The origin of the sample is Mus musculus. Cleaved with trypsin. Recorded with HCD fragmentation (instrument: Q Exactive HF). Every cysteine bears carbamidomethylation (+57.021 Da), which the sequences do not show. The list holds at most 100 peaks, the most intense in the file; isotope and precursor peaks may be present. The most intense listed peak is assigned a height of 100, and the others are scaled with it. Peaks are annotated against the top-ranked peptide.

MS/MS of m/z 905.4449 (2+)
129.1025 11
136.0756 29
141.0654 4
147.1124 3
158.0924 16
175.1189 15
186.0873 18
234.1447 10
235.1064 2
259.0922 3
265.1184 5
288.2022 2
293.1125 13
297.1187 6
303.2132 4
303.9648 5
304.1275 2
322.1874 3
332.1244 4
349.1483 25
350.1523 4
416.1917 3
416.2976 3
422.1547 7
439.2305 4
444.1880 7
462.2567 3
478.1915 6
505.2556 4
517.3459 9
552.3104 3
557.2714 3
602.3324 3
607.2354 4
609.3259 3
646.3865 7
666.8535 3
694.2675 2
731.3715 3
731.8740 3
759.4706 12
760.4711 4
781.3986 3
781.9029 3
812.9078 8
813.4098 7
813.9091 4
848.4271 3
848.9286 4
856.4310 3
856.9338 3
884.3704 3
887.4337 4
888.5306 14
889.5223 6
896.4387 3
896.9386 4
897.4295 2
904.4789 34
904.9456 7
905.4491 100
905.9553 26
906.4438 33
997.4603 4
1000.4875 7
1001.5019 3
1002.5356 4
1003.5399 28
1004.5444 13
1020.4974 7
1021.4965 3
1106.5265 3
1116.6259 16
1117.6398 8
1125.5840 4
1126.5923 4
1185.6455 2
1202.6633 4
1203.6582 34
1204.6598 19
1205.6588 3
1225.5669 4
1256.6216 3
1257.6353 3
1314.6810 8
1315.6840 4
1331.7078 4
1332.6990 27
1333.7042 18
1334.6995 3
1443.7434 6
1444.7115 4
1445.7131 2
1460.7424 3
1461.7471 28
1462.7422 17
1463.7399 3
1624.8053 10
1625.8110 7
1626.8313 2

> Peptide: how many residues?
Peptide length = 15 residues.

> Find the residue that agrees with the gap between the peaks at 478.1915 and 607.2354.
A difference of 129.0439 is observed; it matches glutamate (E), residue mass 129.0426.

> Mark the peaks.
905.4491 precursor(2+); 1203.6582 y10; 136.0756 Imm-Y; 1003.5399 y8; 1461.7471 y12; 1332.6990 y11; 905.9553 precursor(2+) M+1; 349.1483 b3; 1204.6598 y10 M+1; 186.0873 b2; 1333.7042 y11 M+1; 1462.7422 y12 M+1; 158.0924 a2; 1116.6259 y9; 175.1189 y1; 293.1125 int(YE); 1004.5444 y8 M+1; 759.4706 y6; 1624.8053 y13; 517.3459 y4; 812.9078 y13(2+); 1314.6810 y11-18; 646.3865 y5; 1625.8110 y13 M+1; 422.1547 int(YEE); 813.4098 y13(2+) M+1; 478.1915 b4; 1443.7434 y12-18; 265.1184 int(YE-28); 332.1244 b3-17; 896.9386 precursor-17(2+); 303.2132 y2; 1444.7115 y12-17; 1315.6840 y11-18 M+1; 350.1523 b3 M+1; 848.9286 y14(2+) M+1; 607.2354 b5; 813.9091 y13(2+) M+2; 760.4711 y6 M+1; 1334.6995 y11 M+2; 416.2976 y3; 896.4387 precursor-18(2+); 602.3324 y10(2+); 731.3715 y12(2+); 848.4271 y14(2+); 666.8535 y11(2+); 1463.7399 y12 M+2; 731.8740 y12(2+) M+1; 1205.6588 y10 M+2; 259.0922 int(EE); 1445.7131 y12-17 M+1; 694.2675 b6; 1185.6455 y10-18; 235.1064 int(AY)

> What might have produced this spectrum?
NAYEESLDQ[+0.9840]LETLKR (98%)